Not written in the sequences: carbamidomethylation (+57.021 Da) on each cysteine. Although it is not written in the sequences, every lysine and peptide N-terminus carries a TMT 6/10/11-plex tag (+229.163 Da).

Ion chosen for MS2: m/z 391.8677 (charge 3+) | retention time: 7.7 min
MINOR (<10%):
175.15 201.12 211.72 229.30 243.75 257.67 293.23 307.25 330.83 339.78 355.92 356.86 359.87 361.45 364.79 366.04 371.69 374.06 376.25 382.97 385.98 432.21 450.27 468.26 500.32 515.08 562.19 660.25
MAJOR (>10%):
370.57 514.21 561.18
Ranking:
1. M[+15.9949]HVEQER, 98%
Formula: C45[13C]4H81N14[15N]O16S
Precursor error: +0.1 ppm
Share of listed intensity explained: 32%
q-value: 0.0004
Species: Mus musculus
Measured neutral mass: 1172.581 Da
Fragment assignments: 257.67 is b2²⁺ | 307.25 is b3²⁺ | 330.83 is y5²⁺ | 385.98 is precursor-H2O³⁺ | 432.21 is y3 | 500.32 is b6²⁺ | 514.21 is b2 | 515.08 is b2 iso1 | 561.18 is y4 | 562.19 is y4 iso1 | 660.25 is y5

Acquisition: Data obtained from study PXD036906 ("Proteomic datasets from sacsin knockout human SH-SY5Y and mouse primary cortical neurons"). Sample: Mus musculus. Proteolytic enzyme: trypsin. Acquired with CID fragmentation. MS2 resolution: low (0.5 m/z tolerance).